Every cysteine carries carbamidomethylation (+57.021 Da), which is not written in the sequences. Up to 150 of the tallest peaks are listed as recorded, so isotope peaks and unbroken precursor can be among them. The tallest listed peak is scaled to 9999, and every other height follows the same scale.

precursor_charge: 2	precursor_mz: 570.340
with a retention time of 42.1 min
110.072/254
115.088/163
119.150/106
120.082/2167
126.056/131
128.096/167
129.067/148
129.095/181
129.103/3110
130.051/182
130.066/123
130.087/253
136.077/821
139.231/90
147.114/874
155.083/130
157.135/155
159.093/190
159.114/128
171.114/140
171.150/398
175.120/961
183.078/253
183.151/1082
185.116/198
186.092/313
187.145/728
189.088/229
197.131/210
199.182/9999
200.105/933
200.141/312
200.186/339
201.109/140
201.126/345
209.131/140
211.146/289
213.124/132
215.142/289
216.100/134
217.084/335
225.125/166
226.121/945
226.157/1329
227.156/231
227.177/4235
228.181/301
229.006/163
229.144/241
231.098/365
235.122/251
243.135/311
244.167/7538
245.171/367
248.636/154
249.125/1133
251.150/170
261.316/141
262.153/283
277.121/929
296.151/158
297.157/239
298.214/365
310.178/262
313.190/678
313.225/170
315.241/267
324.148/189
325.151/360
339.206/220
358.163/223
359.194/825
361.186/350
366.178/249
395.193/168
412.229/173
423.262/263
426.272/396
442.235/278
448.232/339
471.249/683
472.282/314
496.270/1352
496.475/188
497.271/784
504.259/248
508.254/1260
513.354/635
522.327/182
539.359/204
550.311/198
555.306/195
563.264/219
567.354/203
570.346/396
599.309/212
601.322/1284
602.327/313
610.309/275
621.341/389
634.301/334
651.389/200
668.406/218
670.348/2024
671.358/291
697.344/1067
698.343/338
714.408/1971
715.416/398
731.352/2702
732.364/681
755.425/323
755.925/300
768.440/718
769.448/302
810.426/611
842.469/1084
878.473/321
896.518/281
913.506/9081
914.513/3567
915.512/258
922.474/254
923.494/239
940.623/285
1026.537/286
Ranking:
1. LIAQLELDPK - firm
Modifications: none
Chemical formula: C52H90N12O16
Intensity explained: 58%
Source protein: Ephexin-1 (NGEF, Q8N5V2)
Location: 390-399
Species: Homo sapiens
Observed mass: 1138.665 Da
Order not fixed by the main ion series: none
Ions assigned:
  129.103 y1-H2O
  130.087 y1-NH3
  147.114 y1
  199.182 a2
  200.105 internal AQ
  200.186 a2 iso1
  201.109 internal AQ iso1
  215.142 internal LE-CO
  225.125 internal LE-H2O
  226.157 y2-H2O
  227.177 b2
  228.181 b2 iso1
  243.135 internal LE
  244.167 y2
  245.171 y2 iso1
  298.214 b3
  313.190 internal IAQ
  358.163 internal ELD
  359.194 y3
  426.272 b4
  442.235 internal AQLE
  471.249 internal LELD
  472.282 y4
  522.327 b5-NH3
  539.359 b5
  601.322 y5
  602.327 y5 iso1
  668.406 b6
  714.408 y6
  715.416 y6 iso1
  842.469 y7
  896.518 b8
  913.506 y8
  914.513 y8 iso1
  915.512 y8 iso2

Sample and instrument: The material is from Homo sapiens. Note that fragmentation was by HCD.